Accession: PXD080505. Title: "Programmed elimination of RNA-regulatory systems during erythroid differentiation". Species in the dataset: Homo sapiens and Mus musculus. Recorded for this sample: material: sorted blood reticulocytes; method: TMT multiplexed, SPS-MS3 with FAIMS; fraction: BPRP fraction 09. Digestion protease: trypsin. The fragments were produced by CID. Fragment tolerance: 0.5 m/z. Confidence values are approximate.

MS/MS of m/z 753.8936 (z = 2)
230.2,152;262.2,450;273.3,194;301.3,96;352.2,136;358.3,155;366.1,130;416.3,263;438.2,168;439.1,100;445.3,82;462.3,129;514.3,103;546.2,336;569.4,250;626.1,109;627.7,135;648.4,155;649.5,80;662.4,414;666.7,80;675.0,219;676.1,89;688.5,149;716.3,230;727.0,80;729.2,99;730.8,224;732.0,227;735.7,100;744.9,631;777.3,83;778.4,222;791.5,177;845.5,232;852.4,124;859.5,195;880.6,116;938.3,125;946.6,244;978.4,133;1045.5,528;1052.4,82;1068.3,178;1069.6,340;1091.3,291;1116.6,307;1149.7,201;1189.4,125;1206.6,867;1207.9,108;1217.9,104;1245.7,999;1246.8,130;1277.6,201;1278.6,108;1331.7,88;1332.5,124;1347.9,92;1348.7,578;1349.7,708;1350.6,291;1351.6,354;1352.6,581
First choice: [TMT6plex]-AGPNFETVAESR (0.99)
Modifications: a TMT 6/10/11-plex tag on the N-terminus
Share of listed intensity explained: 46%
Cleavages seen: 11 of 11
Neutral mass: 1505.773 Da
Specificity: one end was not made by the enzyme
Fragment assignments:
262.2  y2
462.3  y4
662.4  y6
791.5  y7
938.3  y8
1052.4  y9
1149.7  y10
1206.6  y11
301.3  b1
358.3  b2
569.4  b4
716.3  b5
845.5  b6
946.6  b7
1045.5  b8
1116.6  b9
1245.7  b10
1332.5  b11
445.3  y4-NH3
273.3  a1
688.5  a5
744.9  prec-H2O++
1246.8  b10 M+1